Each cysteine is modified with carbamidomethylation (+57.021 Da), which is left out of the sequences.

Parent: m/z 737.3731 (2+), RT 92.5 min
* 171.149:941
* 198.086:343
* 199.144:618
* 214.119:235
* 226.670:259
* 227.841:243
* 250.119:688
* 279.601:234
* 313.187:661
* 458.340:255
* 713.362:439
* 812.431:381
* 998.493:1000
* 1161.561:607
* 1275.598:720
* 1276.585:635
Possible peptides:
- VVNYGEVQYGFAK, probability 0.90
Elemental formula: C69H100N16O20 | Share of listed intensity explained: 68% | Backbone bonds with an ion: 5 of 12 | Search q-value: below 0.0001 | Protein match: ornithine decarboxylase (speC, O66940) | Stretches of unproven order: G5-E6, Q8-K13
Fragment assignments:
ion	m/z
a2	171.149
b2	199.144
int(VN)	214.119
b3	313.187
y6	713.362
y7	812.431
y9	998.493
y10	1161.561
y11	1275.598

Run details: The sample was taken from Aquifex aeolicus. The digestion used trypsin. Acquisition details: instrument Q Exactive, fragmentation HCD.